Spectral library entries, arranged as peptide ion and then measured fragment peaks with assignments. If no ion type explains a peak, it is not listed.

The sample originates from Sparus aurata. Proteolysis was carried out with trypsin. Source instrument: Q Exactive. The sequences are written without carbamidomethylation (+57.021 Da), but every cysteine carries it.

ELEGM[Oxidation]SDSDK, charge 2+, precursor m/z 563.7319
84.045 = 0.18 [imm E-H2O]
84.082 = 0.11 [imm K-NH3]
86.097 = 0.31 [imm L/I]
102.056 = 0.69 [a1]
129.103 = 0.09 [y1-H2O]
130.087 = 0.04 [y1-NH3]
147.113 = 0.17 [y1]
169.062 = 0.07 [int(EG-H2O)]
187.072 = 0.12 [int(EG)]
205.065 = 0.05 [int(GM[Oxidation])]
215.140 = 1.00 [a2]
225.124 = 0.37 [b2-H2O]
243.135 = 0.14 [b2]
262.141 = 0.15 [y2]
331.162 = 0.03 [y3-H2O]
349.173 = 0.33 [y3]
349.638 = 0.05 [y6++]
354.167 = 0.04 [b3-H2O]
411.189 = 0.17 [b4-H2O]
464.201 = 0.18 [y4]
533.222 = 0.12 [y5-H2O]
551.233 = 0.48 [y5]
634.268 = 0.07 [y6-CH4SO]
691.292 = 0.35 [y7-CH4SO]
698.268 = 0.08 [y6]
755.290 = 0.44 [y7]
820.338 = 0.24 [y8-CH4SO]
866.321 = 0.11 [y8-H2O]
884.332 = 0.31 [y8]
Confidence: 99%